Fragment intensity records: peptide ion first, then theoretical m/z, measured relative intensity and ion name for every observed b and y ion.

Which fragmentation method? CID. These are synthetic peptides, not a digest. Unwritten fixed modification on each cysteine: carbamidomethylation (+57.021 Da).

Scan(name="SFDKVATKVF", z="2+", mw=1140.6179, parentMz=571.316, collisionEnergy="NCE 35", mz=[166.086,235.108,265.155,283.171,289.153,324.671,350.135,375.195,393.250,396.753,439.243,454.266,478.230,488.777,494.297,527.800,565.334,577.298,648.335,664.403,749.383,792.498,877.478,907.525,976.546], abundance=[2,12,14,3,1,4,9,2,6,6,7,19,18,100,15,58,5,10,16,18,22,9,32,13,8], assignment=["y1","b2","y2","y5²⁺","b5²⁺","b6²⁺","b3","b7²⁺","y3","y7²⁺","b8²⁺","y8²⁺","b4","b9²⁺","y4","y9²⁺","y5","b5","b6","y6","b7","y7","b8","y8","b9"])

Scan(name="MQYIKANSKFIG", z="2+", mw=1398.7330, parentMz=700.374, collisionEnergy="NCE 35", mz=[260.106,336.192,423.170,425.218,432.751,464.287,489.293,532.781,536.254,551.319,570.824,606.316,634.854,662.858,664.349,665.362,735.386,736.399,849.429,864.494,936.461,977.578,1064.556,1140.641,1211.624], abundance=[28,5,44,2,3,2,2,13,12,6,23,65,9,100,17,24,8,14,10,18,7,10,23,20,3], assignment=["b2","y3","b3","b7²⁺","y8²⁺","y4","y9²⁺","b9²⁺","b4","y5","y10²⁺","b10²⁺","y11²⁺","b11²⁺","b5","y6","b6","y7","b7","y8","b8","y9","b9","y10","b10"])

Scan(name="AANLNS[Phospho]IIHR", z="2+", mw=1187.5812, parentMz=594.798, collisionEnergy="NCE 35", mz=[175.119,257.124,312.178,353.176,370.208,410.197,425.262,466.739,484.251,507.742,523.761,538.346,559.279,651.250,705.344,764.334,819.387,877.418,932.471,1014.477], abundance=[14,16,30,36,14,7,25,80,5,7,49,100,19,43,47,1,35,5,13,22], assignment=["y1","b3","y2","y5²⁺","b4","y6²⁺","y3","y7²⁺","b5","b9²⁺","y8²⁺","y4","y9²⁺","b6","y5","b7","y6","b8","y7","b9"])

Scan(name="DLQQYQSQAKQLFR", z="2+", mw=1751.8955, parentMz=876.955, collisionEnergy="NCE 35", mz=[322.187,357.177,435.271,445.764,485.235,489.280,563.330,634.841,648.299,691.425,698.870,716.365,762.462,776.357,789.899,819.442,863.389,890.521,977.553,991.448,1062.485,1105.611,1190.580,1268.675,1396.733,1524.792], abundance=[5,7,5,1,9,1,26,9,19,32,19,2,44,6,1,100,3,13,49,4,8,44,4,36,15,1], assignment=["y2","b3","y3","y7²⁺","b4","y8²⁺","y4","y10²⁺","b5","y5","y11²⁺","b12²⁺","y6","b6","b13²⁺","y13²⁺","b7","y7","y8","b8","b9","y9","b10","y10","y11","y12"])